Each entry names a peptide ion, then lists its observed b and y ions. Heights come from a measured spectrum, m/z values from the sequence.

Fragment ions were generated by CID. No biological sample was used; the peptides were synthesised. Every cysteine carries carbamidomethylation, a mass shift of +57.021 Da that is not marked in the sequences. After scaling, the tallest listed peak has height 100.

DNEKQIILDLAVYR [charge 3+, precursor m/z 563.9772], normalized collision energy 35
175.119 ... 2 = y1
219.129 ... 1 = y3++
230.077 ... 1 = b2
244.111 ... 1 = b4++
254.648 ... 1 = y4++
308.140 ... 1 = b5++
311.190 ... 2 = y5++
338.182 ... 34 = y2
359.120 ... 1 = b3
364.682 ... 4 = b6++
368.703 ... 3 = y6++
425.245 ... 18 = y7++
437.251 ... 79 = y3
481.787 ... 5 = y8++
487.215 ... 1 = b4
508.288 ... 100 = y4
535.280 ... 50 = b9++
538.329 ... 2 = y9++
591.822 ... 54 = b10++
602.358 ... 1 = y10++
615.273 ... 3 = b5
621.372 ... 25 = y5
627.340 ... 49 = b11++
676.875 ... 22 = b12++
728.357 ... 28 = b6
730.927 ... 4 = y12++
736.399 ... 47 = y6
758.406 ... 10 = b13++
841.441 ... 29 = b7
849.483 ... 31 = y7
954.525 ... 5 = b8
962.567 ... 1 = y8
1069.552 ... 15 = b9
1182.636 ... 1 = b10
1203.710 ... 1 = y10
1253.674 ... 1 = b11
1352.742 ... 1 = b12

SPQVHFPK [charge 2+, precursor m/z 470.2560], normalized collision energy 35
147.113 ... 4 = y1
185.092 ... 9 = b2
244.166 ... 36 = y2
264.650 ... 1 = y4++
275.143 ... 1 = b5++
313.151 ... 6 = b3
314.184 ... 1 = y5++
378.214 ... 22 = y6++
391.234 ... 59 = y3
397.203 ... 4 = b7++
412.219 ... 16 = b4
426.740 ... 100 = y7++
528.293 ... 40 = y4
549.278 ... 36 = b5
627.361 ... 41 = y5
696.346 ... 52 = b6
755.420 ... 34 = y6
793.399 ... 8 = b7
852.473 ... 1 = y7

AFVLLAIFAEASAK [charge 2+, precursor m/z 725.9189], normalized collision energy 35
218.150 ... 8 = y2
219.113 ... 5 = b2
305.182 ... 32 = y3
318.181 ... 21 = b3
362.187 ... 4 = y7++
376.219 ... 37 = y4
431.265 ... 26 = b4
454.248 ... 100 = y9++
505.262 ... 86 = y5
510.790 ... 16 = y10++
544.349 ... 44 = b5
567.332 ... 21 = y11++
576.299 ... 96 = y6
615.386 ... 80 = b6
690.400 ... 44 = y13++
836.451 ... 67 = y8
875.539 ... 59 = b8
907.488 ... 50 = y9
946.576 ... 69 = b9
1020.572 ... 42 = y10
1075.619 ... 35 = b10
1133.656 ... 22 = y11
1146.656 ... 42 = b11
1232.725 ... 16 = y12
1233.688 ... 41 = b12
1304.725 ... 27 = b13

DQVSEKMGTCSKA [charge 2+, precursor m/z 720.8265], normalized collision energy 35
218.150 ... 3 = y2
244.093 ... 45 = b2
305.182 ... 8 = y3
312.145 ... 1 = y6++
343.161 ... 22 = b3
344.169 ... 2 = b6++
430.193 ... 5 = b4
438.200 ... 1 = b8++
441.712 ... 1 = y8++
465.213 ... 12 = y4
506.234 ... 3 = y9++
549.750 ... 15 = y10++
559.236 ... 8 = b5
566.260 ... 11 = y5
568.739 ... 3 = b10++
599.284 ... 50 = y11++
612.255 ... 3 = b11++
623.282 ... 46 = y6
663.313 ... 98 = y12++
676.303 ... 27 = b12++
687.331 ... 12 = b6
754.322 ... 54 = y7
818.371 ... 27 = b7
875.393 ... 11 = b8
882.417 ... 49 = y8
976.440 ... 10 = b9
1011.460 ... 27 = y9
1098.492 ... 100 = y10
1136.471 ... 11 = b10
1197.560 ... 30 = y11
1223.503 ... 12 = b11
1325.619 ... 1 = y12

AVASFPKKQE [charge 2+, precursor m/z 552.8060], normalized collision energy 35
171.113 ... 8 = b2
242.150 ... 5 = b3
276.119 ... 4 = y2
315.184 ... 5 = y5++
329.182 ... 4 = b4
351.203 ... 1 = b7++
388.719 ... 7 = y6++
404.214 ... 9 = y3
415.250 ... 1 = b8++
432.235 ... 20 = y7++
467.753 ... 100 = y8++
476.250 ... 4 = b5
479.279 ... 13 = b9++
517.287 ... 12 = y9++
532.309 ... 3 = y4
573.303 ... 1 = b6
629.362 ... 83 = y5
701.398 ... 1 = b7
776.430 ... 22 = y6
829.493 ... 26 = b8
863.462 ... 22 = y7
934.499 ... 33 = y8
957.552 ... 1 = b9
1033.568 ... 1 = y9

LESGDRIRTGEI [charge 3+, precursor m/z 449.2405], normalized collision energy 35
132.102 ... 1 = y1
243.134 ... 10 = b2
261.145 ... 1 = y2
288.161 ... 1 = y5++
318.166 ... 1 = y3
330.166 ... 1 = b3
386.203 ... 1 = b7++
387.187 ... 1 = b4
419.214 ... 1 = y4
422.754 ... 2 = y7++
464.254 ... 1 = b8++
480.267 ... 1 = y8++
502.214 ... 1 = b5
508.778 ... 3 = y9++
552.294 ... 100 = y10++
575.315 ... 1 = y5
607.810 ... 27 = b11++
616.815 ... 28 = y11++
658.315 ... 1 = b6
688.399 ... 1 = y6
771.400 ... 1 = b7
844.500 ... 1 = y7
927.501 ... 1 = b8
1085.570 ... 1 = b10

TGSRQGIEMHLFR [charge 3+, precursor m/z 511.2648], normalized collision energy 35
159.076 ... 2 = b2
175.119 ... 10 = y1
218.139 ... 2 = y3++
246.108 ... 1 = b3
265.638 ... 1 = b5++
286.669 ... 30 = y4++
294.148 ... 5 = b6++
322.187 ... 24 = y2
350.690 ... 14 = b7++
352.189 ... 53 = y5++
402.210 ... 12 = b4
415.212 ... 24 = b8++
416.710 ... 15 = y6++
435.271 ... 70 = y3
473.252 ... 7 = y7++
480.732 ... 8 = b9++
501.763 ... 100 = y8++
530.268 ... 2 = b5
549.261 ... 32 = b10++
565.792 ... 2 = y9++
572.330 ... 72 = y4
587.290 ... 17 = b6
605.803 ... 20 = b11++
643.843 ... 11 = y10++
679.338 ... 12 = b12++
687.359 ... 25 = y11++
700.374 ... 31 = b7
703.371 ... 33 = y5
715.870 ... 32 = y12++
829.416 ... 52 = b8
832.413 ... 23 = y6
945.497 ... 1 = y7
960.457 ... 25 = b9
1002.519 ... 1 = y8
1097.516 ... 1 = b10
1130.578 ... 1 = y9